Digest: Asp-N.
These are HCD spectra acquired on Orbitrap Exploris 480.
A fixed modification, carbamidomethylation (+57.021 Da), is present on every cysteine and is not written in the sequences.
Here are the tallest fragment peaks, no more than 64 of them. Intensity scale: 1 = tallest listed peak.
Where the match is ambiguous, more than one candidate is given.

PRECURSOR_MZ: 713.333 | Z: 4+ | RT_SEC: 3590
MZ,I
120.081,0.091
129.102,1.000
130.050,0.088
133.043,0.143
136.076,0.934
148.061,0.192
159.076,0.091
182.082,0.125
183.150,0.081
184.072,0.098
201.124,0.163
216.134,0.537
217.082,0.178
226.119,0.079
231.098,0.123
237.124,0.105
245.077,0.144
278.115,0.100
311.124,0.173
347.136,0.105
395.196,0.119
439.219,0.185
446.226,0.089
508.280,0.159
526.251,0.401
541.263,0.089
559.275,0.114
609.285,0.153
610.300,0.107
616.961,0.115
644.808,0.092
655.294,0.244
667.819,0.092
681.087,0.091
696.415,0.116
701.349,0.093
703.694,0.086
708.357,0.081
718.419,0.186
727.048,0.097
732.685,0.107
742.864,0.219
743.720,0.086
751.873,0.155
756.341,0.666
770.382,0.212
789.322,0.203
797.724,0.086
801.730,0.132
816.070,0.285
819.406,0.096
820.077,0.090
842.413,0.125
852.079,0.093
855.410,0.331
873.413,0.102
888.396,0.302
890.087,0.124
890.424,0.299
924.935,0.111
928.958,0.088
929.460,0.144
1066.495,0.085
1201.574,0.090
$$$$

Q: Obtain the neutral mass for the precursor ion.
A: It is 2849.303 Da, since (m/z − 1.00728) × 4 gives that value.

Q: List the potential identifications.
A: DESKVDDVKNASITYNSEVTESKYE
Reliability: 99%
Other possibilities: n/a

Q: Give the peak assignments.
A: 136.076 -> imm. Y, 756.341 -> y_6, 216.134 -> internal SK, 526.251 -> y_4, 855.410 -> y_7, 888.396 -> b_8, 890.424 -> b_16++, 655.294 -> y_5, 742.864 -> b_14-H2O++, 789.322 -> b_7, 148.061 -> y_1, 439.219 -> y_3, 217.082 -> a_2, 311.124 -> y_2, 201.124 -> internal SI, 751.873 -> b_14++, 245.077 -> b_2, 231.098 -> internal TE, 559.275 -> b_5, 924.935 -> b_17-H2O++, 732.685 -> b_20+++, 278.115 -> internal YN, 701.349 -> b_13++, 644.808 -> b_12++, 159.076 -> internal AS, 1201.574 -> b_11, 541.263 -> b_5-H2O, 446.226 -> internal TESK, 130.050 -> y_1-H2O

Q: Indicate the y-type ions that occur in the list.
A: y1, y2, y3, y4, y5, y6 and y7.

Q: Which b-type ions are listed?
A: b2, b5, b7, b8, b11, b12, b13, b14, b16 and b20.

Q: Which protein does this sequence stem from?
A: Kinesin-like protein KIF20B isoform X1 (LOC113499871, A0A7E5W7P1), residues 714 to 738.

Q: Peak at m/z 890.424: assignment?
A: The peak at m/z 890.424 belongs to b_16++, i.e. the first 16 residues (DESKVDDVKNASITYN), charge 2+.